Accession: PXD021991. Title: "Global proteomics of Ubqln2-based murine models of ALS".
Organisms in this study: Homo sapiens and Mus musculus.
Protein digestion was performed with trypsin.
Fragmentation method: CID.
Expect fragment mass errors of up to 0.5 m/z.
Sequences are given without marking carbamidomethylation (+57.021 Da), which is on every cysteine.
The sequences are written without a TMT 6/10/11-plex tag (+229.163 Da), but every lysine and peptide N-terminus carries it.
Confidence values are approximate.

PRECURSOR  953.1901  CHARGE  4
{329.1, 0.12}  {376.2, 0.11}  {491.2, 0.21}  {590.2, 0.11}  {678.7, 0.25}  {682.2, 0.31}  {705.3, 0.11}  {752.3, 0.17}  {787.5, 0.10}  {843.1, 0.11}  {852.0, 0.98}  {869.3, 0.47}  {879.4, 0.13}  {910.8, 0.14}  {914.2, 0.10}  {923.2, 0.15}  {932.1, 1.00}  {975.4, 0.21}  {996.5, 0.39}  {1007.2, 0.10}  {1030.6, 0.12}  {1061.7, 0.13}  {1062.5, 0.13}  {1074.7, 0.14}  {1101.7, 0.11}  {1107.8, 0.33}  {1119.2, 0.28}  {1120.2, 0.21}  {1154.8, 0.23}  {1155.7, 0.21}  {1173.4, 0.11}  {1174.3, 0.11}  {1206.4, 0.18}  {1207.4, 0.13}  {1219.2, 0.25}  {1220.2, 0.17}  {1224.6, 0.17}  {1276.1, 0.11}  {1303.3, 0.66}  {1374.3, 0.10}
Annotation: 329.1 [b1], 376.2 [y1], 491.2 [y2], 590.2 [y3], 682.2 [y10²⁺], 705.3 [y4], 787.5 [b13²⁺], 879.4 [y6], 910.8 [b15²⁺], 914.2 [b6], 1061.7 [y16²⁺], 1119.2 [y17²⁺], 1154.8 [y18²⁺], 1173.4 [b9], 1206.4 [y9], 1207.4 [y9 13C], 1219.2 [y19²⁺], 1224.6 [b20²⁺], 1276.1 [y20²⁺]
Top hit: VPTEEEDGSSLEADMECPNQRPTESSDVDK
Estimated probability: 99%
Molecular formula: C149[13C]8H251N39[15N]2O64S2
Theoretical neutral mass: 3808.7297 Da
Intensity explained: 33%
Bond coverage: 16 of 29
Organism: Mus musculus
Measured neutral mass: 3808.731 Da
Order taken from the database: P2-E6, D7-S9, E16-Q20, P22-E24